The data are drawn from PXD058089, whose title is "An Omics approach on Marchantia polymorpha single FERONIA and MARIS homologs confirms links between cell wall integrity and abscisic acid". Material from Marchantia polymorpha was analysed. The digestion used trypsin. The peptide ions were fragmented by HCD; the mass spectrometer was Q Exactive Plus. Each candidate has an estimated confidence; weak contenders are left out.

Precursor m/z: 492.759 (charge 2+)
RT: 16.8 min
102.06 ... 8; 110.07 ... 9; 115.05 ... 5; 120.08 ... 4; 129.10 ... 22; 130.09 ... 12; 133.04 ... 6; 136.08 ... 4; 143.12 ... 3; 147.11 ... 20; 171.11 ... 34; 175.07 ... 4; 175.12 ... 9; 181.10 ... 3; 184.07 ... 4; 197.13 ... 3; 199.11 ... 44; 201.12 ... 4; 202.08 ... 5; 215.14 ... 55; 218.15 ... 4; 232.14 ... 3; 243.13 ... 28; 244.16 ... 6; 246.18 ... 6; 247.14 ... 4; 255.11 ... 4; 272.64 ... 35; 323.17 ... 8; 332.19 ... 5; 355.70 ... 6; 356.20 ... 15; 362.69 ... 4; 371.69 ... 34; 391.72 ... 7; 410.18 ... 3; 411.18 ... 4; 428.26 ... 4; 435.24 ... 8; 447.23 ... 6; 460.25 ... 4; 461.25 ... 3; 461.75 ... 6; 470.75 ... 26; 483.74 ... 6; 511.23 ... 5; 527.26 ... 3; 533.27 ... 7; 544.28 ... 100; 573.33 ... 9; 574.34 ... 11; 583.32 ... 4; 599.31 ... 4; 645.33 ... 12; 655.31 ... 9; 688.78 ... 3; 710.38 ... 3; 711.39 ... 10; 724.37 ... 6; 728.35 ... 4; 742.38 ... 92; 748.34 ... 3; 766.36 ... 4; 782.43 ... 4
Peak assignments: {"imm(E)": 102.06, "internal PT-CO": 171.11, "y1+": 175.12, "internal PT-H2O": 181.10, "internal PT": 199.11, "a2+": 215.14, "y2+": 232.14, "b2+": 243.13, "y5++": 272.64, "y6++": 323.17, "y7-H2O++": 362.69, "y7++": 371.69, "y4+": 447.23, "y5-NH3+": 527.26, "y5+": 544.28, "y6+": 645.33, "y7-H2O+": 724.37, "y7+": 742.38}
Candidate: IEPTPSQGR (prob. 99%)
Mods: none; Chemical formula: C41H69N13O15; Monoisotopic mass: 983.5036 Da; Backbone bonds with an ion: 6 of 8; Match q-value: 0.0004; Observed mass: 983.503 Da; Order taken from the database: I1-E2, S6-Q7